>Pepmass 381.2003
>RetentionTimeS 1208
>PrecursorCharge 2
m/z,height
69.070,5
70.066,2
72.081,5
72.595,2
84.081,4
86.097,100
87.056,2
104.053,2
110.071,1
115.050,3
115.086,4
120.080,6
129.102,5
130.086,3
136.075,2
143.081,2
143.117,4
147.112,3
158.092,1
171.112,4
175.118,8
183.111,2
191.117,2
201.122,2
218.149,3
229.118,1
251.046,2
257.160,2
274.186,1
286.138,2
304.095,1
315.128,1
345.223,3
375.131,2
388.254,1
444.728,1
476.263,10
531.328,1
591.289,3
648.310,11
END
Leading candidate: IGDMAVR (confidence 99%)
Modified residues: none | Monoisotopic mass: 760.3902 Da | Protein: UDP-N-acetylmuramoyl-L-alanyl-D-glutamate--2,6-diaminopimelate ligase (murE, A0A0K2G7X0) | Location: 20-26 | Protein's organism: Nitrospira moscoviensis | Observed mass: 760.386 Da
Ions assigned: 175.118 [y1] | 274.186 [y2] | 345.223 [y3] | 476.263 [y4] | 591.289 [y5] | 648.310 [y6] | 171.112 [b2] | 286.138 [b3] | 158.092 [y1-NH3] | 257.160 [y2-NH3] | 143.117 [a2] | 304.095 [int(GDM)] | 375.131 [int(GDMA)] | 72.081 [Imm-V] | 86.097 [Imm-L/I] | 104.053 [Imm-M]

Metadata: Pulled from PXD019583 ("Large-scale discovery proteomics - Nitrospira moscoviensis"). The sample under study is from Nitrospira moscoviensis. Experimental condition: run type: fraction series; strain: M-1; genome: NZ_CP011801.1; material: cells; medium: NOB mineral salts medium with nitrite; setting: membrane bioreactor, steady state; extract: soluble protein fraction, high pH reversed-phase fractionated; fraction: high pH fraction 2. Digestion was done with trypsin. Recorded on Q Exactive.